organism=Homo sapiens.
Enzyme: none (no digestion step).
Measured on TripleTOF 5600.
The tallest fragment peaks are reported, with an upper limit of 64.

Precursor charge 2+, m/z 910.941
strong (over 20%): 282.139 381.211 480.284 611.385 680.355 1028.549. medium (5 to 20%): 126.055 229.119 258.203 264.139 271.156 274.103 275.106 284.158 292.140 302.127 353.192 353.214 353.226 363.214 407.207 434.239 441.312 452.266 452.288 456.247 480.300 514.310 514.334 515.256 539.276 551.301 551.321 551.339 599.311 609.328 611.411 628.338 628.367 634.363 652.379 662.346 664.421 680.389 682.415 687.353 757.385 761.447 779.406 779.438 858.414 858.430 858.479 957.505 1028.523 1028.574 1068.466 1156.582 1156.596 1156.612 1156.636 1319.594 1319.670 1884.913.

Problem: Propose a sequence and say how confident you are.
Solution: SDLGEYQAVTELGRPDA
Match probability: 0.99

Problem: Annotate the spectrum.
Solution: 302.127 (y3) | 515.256 (y5) | 628.338 (y6) | 757.385 (y7) | 858.414 (y16-H2O 2+) | 858.430 (y8) | 957.505 (y9) | 1028.549 (y10) | 1156.596 (y11) | 1319.670 (y12)

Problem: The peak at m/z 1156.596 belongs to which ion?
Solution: The ion y11 gives the peak at m/z 1156.596; it corresponds to the last 11 residues (QAVTELGRPDA), charge 1+.

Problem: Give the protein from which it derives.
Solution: HLA class II histocompatibility antigen, DR beta 4 chain (HLA-DRB4, P13762), residues 71 to 87.